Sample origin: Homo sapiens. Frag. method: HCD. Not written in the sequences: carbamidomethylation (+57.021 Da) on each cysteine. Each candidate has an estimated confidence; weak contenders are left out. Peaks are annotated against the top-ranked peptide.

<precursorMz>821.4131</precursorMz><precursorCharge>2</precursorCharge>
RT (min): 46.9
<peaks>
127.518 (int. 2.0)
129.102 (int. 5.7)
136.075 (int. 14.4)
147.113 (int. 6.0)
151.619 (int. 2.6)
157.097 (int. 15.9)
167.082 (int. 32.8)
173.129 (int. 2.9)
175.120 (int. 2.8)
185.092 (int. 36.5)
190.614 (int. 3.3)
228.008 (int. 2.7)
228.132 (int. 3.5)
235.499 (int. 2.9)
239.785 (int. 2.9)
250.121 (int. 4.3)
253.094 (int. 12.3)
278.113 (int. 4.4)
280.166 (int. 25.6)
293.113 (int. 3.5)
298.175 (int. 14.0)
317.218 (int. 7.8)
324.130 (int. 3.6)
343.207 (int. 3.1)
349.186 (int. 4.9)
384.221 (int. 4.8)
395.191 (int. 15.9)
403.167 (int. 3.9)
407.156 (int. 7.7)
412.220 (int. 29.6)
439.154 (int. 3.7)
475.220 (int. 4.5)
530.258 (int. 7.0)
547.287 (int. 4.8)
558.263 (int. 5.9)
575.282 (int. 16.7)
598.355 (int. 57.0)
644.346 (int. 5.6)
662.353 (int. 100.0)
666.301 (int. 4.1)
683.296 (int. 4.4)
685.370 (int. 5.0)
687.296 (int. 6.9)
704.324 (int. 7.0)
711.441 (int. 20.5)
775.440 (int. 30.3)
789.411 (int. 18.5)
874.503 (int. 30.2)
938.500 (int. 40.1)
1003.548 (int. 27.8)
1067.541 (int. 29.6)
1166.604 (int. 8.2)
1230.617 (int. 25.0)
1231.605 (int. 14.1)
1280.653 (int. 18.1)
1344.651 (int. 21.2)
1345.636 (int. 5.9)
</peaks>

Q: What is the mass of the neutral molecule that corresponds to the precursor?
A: The calculation (m/z − 1.00728) × 2 returns 1640.812 Da.

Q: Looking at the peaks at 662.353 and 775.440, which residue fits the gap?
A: With a residue mass of 113.084, leucine or isoleucine (L/I) matches the gap of 113.087.

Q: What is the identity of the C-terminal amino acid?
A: Lysine, written K.

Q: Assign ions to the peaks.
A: 662.353 y6, 598.355 y6-CH4SO, 938.500 y8, 185.092 b2, 167.082 b2-H2O, 775.440 y7, 874.503 y8-CH4SO, 412.220 b4, 1067.541 y9, 1003.548 y9-CH4SO, 280.166 b3-H2O, 1230.617 y10, 1344.651 y11, 711.441 y7-CH4SO, 789.411 precursor-CH4SO++, 1280.653 y11-CH4SO, 575.282 b5, 395.191 b4-NH3, 157.097 a2, 136.075 immonium Y, 298.175 b3, 1166.604 y10-CH4SO, 317.218 y3, 407.156 NYE internal, 704.324 b6, 687.296 b6-NH3, 147.113 y1, 129.102 y1-H2O, 644.346 y6-H2O, 547.287 y5-H2O, 384.221 a4, 278.113 NY internal, 250.121 NY-CO internal, 403.167 PTM[Oxidation]G internal, 293.113 YE internal, 228.132 LN internal

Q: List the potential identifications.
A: PSLNYEYLPTM[Oxidation]GLK
ID confidence: 0.99
Close rivals: nothing close